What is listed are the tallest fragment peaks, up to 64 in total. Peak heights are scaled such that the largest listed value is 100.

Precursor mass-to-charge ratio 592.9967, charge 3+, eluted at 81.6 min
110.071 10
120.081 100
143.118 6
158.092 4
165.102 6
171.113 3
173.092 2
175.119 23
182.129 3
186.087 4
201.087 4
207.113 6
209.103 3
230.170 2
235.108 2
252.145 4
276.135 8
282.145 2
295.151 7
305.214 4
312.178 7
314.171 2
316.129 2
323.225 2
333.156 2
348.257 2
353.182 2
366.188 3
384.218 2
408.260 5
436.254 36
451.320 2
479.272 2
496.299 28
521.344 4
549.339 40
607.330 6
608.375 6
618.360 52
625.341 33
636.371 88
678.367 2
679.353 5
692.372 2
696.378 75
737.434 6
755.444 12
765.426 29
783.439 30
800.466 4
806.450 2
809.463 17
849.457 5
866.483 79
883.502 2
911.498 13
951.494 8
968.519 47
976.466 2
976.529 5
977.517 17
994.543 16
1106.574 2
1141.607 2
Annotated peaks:
- immonium H, 110.071
- immonium F, 120.081
- int. GL-CO, 143.118
- y1-NH3, 158.092
- int. GL, 171.113
- int. AE-CO, 173.092
- y1, 175.119
- int. QG, 186.087
- int. AE, 201.087
- int. SF-CO, 207.113
- int. AH, 209.103
- int. SF, 235.108
- int. FQ, 276.135
- y2-NH3, 295.151
- intact tag, 305.214
- y2, 312.178
- int. LAE, 314.171
- int. FQG, 333.156
- y3-NH3, 366.188
- a1, 408.260
- b1, 436.254
- y4-NH3, 479.272
- y4, 496.299
- a2, 521.344
- b2, 549.339
- y5-H2O, 607.330
- a3, 608.375
- b3-H2O, 618.360
- y5, 625.341
- b3, 636.371
- y6-H2O, 678.367
- y6-NH3, 679.353
- y6, 696.378
- a4, 755.444
- b4-H2O, 765.426
- b4, 783.439
- y7, 809.463
- y8-NH3, 849.457
- y8, 866.483
- a5, 883.502
- b5, 911.498
- b6-NH3, 951.494
- b6, 968.519
- y9-H2O, 976.529
- y9-NH3, 977.517
- y9, 994.543
- y10, 1141.607
Proposed peptide: (tmtpro)-MLSFQGLAELAHR
Assignment confidence: 99%
Modifications: a TMTpro tag on the N-terminus
Molecular formula: C73[13C]7H130N20[15N]2O21S
Calculated mass: 1775.9677 Da
Matched intensity: 95%
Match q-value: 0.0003
Protein: UDP-N-acetylglucosamine--peptide N-acetylglucosaminyltransferase 110 kDa subunit (Ogt, A6IQC5)
Measured neutral mass: 1775.968 Da

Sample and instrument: This sample is of Rattus norvegicus origin. The proteins had been digested by trypsin. Instrument for these spectra: Q Exactive HF.